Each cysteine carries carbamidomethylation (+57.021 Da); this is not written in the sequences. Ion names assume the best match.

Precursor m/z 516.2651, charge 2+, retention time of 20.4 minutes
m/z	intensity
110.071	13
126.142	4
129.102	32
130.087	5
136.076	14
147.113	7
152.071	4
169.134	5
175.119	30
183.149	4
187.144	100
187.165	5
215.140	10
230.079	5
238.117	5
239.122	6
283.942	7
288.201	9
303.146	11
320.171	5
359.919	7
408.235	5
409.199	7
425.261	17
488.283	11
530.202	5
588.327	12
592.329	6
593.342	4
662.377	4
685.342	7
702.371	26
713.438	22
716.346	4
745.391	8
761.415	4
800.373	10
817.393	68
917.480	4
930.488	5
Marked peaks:
y1 +R 175.119
y2 +L 288.201
y3 +H 425.261
y4 +Y 588.327
y5 +N 702.371
y6 +D 817.393
y6++ 409.199
y7 +L 930.488
b2 +TL 215.140
y3-NH3 408.235
y5-NH3 685.342
y6-NH3 800.373
a2 187.144
internal DN 230.079
internal DNYH 530.202
immonium H 110.071
immonium Y 136.076
Possible sequences:
- TLDNYHLR | 99%
Molecular formula: C45H70N14O14
Cleavages seen: 7 of 7

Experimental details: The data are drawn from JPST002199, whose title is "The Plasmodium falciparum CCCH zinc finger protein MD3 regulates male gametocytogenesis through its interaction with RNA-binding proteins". Sample conditions: organism: Plasmodium falciparum. Protein digestion was performed with trypsin. Note that fragmentation was by HCD.